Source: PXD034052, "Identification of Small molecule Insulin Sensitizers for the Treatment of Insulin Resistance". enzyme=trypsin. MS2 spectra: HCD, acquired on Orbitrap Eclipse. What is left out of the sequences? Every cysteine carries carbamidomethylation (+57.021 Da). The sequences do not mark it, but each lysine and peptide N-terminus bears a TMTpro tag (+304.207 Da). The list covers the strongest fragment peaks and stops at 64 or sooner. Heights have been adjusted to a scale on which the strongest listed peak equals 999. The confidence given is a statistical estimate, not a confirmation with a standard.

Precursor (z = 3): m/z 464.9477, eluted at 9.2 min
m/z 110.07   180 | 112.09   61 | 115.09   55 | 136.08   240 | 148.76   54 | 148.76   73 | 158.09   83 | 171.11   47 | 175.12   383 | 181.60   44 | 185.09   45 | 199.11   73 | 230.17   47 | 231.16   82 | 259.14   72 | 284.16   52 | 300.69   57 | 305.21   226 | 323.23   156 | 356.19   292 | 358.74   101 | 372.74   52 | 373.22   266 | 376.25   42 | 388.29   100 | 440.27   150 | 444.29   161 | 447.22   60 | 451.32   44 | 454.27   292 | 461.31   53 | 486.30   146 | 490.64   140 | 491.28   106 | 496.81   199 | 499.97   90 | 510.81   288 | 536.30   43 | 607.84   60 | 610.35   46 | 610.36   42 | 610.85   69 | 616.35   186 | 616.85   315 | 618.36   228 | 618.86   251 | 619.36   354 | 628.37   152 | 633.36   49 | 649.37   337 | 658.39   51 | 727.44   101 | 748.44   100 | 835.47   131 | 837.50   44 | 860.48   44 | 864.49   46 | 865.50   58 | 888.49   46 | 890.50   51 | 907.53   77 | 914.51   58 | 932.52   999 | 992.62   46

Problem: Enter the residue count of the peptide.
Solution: Its length is 9 residues.

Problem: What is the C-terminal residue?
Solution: Arginine, i.e. R.

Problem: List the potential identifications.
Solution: RPSVYLPTR
Reliability: firm

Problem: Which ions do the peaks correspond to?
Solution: y1 +R (175.12), y3 +PT (373.22), y4 +L (486.30), y5 +Y (649.37), y6 +V (748.44), y7 +S (835.47), y8 +P (932.52), b1++ +R (231.16), b4++ +PSV (372.74), b5 +Y (907.53), b5++ (454.27), b6++ +L (510.81), y1-NH3 (158.09), y2-NH3 (259.14), y3-NH3 (356.19), y8-H2O (914.51), b3-NH3 (628.37), b4-NH3 (727.44), b5-NH3 (890.50), int. PT-CO (171.11), int. PS (185.09), int. PT (199.11), int. PSV (284.16), int. PSVY (447.22), immonium R-NH3 (112.09), immonium Y (136.08), whole tag (305.21)

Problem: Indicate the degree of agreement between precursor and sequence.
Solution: The calculated value is m/z 464.9476, and the resulting error is +0.2 ppm.

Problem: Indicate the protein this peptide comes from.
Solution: DET1- and DDB1-associated protein 1 (Dda1, Q9D9Z5), residues 31 to 39.

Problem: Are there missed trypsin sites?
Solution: Missed sites: 0.